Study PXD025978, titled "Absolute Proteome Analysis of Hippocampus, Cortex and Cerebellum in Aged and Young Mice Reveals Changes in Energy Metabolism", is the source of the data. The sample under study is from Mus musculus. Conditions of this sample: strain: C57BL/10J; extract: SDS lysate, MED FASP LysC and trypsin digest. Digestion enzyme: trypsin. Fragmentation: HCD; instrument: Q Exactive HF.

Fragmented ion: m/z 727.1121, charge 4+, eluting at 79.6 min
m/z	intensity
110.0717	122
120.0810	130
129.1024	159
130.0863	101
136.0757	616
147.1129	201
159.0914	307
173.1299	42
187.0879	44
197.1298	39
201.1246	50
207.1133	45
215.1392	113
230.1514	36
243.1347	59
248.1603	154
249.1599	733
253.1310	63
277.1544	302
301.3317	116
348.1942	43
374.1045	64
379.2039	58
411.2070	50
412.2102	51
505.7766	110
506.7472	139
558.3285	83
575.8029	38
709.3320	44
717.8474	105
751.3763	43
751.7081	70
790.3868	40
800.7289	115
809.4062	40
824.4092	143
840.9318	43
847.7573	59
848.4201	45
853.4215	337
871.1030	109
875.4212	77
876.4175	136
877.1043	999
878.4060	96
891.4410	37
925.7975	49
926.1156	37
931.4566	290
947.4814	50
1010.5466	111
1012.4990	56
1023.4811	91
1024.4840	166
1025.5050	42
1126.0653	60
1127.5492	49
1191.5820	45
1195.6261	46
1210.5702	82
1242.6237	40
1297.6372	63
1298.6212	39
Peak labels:
mz,ion
877.1043,y23^3
249.1599,a2
136.0757,immonium Y
853.4215,y22^3
277.1544,b2
931.4566,y24^3
147.1129,y1
129.1024,y1-H2O
248.1603,y2
824.4092,y21^3
506.7472,y8^2
120.0810,immonium F
110.0717,immonium H
800.7289,y20^3
717.8474,y12^2
130.0863,y1-NH3
751.7081,y19^3
1297.6372,y11
379.2039,y3
1012.4990,y8
947.4814,b17^2
1191.5820,y20-H2O^2
709.3320,y12-NH3^2
348.1942,b3
1025.5050,b9
230.1514,y2-H2O
Best hit: LYASAFSERYLGLHGLDNRAYEMTK (prob. 99%)
Elemental formula: C130H197N35O39S
Theoretical neutral mass: 2904.4229 Da
Mass error: -1.2 ppm
Cleavages seen: 13 of 24
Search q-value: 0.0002
Protein: A-type potassium channel modulatory protein DPP6 (Dpp6, Q9Z218)
Position in protein: 686-710